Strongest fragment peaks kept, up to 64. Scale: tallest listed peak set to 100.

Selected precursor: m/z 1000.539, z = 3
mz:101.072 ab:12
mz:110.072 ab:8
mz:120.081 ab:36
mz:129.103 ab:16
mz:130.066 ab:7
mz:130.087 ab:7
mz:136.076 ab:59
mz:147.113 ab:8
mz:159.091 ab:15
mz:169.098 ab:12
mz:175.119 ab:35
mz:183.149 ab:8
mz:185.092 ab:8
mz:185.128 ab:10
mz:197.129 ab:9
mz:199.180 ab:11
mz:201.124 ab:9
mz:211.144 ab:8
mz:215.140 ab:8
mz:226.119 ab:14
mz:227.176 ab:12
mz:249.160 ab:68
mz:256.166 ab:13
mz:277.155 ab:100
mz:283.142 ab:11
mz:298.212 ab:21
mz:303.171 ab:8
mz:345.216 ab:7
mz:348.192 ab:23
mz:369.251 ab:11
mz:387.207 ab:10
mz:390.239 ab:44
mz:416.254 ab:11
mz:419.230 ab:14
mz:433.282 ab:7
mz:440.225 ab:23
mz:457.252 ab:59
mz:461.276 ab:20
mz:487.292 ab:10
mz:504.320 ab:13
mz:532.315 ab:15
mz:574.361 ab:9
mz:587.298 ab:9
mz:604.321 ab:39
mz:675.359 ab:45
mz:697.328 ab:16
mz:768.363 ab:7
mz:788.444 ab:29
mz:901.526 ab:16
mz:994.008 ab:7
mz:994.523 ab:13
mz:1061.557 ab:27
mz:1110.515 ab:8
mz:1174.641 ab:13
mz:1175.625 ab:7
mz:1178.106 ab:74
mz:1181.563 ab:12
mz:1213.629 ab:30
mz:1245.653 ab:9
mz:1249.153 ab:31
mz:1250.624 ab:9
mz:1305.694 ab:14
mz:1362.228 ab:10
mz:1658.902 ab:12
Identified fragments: {"y1": 175.119, "y4": 457.252, "y5": 604.321, "y6": 675.359, "y7": 788.444, "y8": 901.526, "y9": 1061.557, "y10": 1174.641, "y21^2+": 1178.106, "y22^2+": 1213.629, "y23^2+": 1249.153, "y24^2+": 1305.694, "y25^2+": 1362.228, "b2": 277.155, "b3": 390.239, "b5": 574.361, "y4-NH3": 440.225, "y5-NH3": 587.298, "a2": 249.160, "int AP": 169.098, "int LA": 185.128, "int LL-CO": 199.180, "int LL": 227.176, "int LAA": 256.166, "int PGQ": 283.142, "int LLA": 298.212, "int LLAA": 369.251, "int IC(+57.02)L": 387.207, "int YLLA": 461.276, "imm. Q": 101.072, "imm. F": 120.081, "imm. Y": 136.076, "imm. W": 159.091}
Sequence: LYLLAAPAAERGDWVQAIC(+57.02)LLAFPGQR
Match confidence: 0.99
Runners-up: none in contention
Calculated mass: 2998.5851 Da; Explained intensity: 74%; Precursor neutral mass: 2998.595 Da; Order not shown by the fragments: L1-Y2, P7-A17, P24-Q26

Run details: Sample source (organism): Homo sapiens. Conditions of this sample: material: peripheral blood mononuclear cells; treatment: untreated control; extract: cytoplasmic proteins; method: LC-MS/MS, Q Exactive. The digestion used trypsin. The method of fragmentation was HCD.